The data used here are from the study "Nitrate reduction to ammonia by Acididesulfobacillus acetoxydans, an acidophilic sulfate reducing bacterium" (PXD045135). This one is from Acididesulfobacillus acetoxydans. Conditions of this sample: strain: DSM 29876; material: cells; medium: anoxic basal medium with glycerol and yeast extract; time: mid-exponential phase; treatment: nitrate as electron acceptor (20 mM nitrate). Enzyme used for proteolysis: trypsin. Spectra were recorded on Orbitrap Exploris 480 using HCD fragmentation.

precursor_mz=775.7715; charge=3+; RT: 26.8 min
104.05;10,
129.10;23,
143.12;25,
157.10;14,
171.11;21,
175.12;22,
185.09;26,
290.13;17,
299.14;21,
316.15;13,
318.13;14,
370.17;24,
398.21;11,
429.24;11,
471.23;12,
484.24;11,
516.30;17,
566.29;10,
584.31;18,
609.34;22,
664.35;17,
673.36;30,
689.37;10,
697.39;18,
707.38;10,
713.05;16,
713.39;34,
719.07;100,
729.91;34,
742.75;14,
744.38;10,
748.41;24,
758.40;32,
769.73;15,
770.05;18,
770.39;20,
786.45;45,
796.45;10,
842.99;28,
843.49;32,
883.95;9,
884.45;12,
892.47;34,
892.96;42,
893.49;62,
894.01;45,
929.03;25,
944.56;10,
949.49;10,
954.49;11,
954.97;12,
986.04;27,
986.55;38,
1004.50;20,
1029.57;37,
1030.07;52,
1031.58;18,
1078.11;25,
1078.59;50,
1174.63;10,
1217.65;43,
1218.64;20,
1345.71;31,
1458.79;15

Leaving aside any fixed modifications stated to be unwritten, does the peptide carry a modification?
No, none.

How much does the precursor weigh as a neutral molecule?
2324.293 Da, which is the difference m/z − 1.00728 multiplied by 3.

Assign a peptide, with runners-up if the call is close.
VAPSNATLLIQGESGTGKELLAR (prob. 99%)

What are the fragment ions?
719.07 y21(3+) | 893.49 y17(2+) | 1030.07 y20(2+) isotope | 786.45 y15(2+) | 1217.65 y12 | 1029.57 y20(2+) | 729.91 y14(2+) | 843.49 y16(2+) isotope | 1345.71 y13 | 673.36 y13(2+) | 842.99 y16(2+) | 986.04 y19(2+) | 929.03 y18(2+) | 143.12 a2 | 370.17 internal-APSN | 175.12 y1 | 609.34 y12(2+) | 171.11 b2 | 299.14 internal-PSN | 1031.58 y10 | 584.31 internal-PSNATL | 516.30 y10(2+) | 664.35 y13-H2O(2+) | 1458.79 y14 | 742.75 y22(3+) | 471.23 internal-PSNAT | 944.56 y9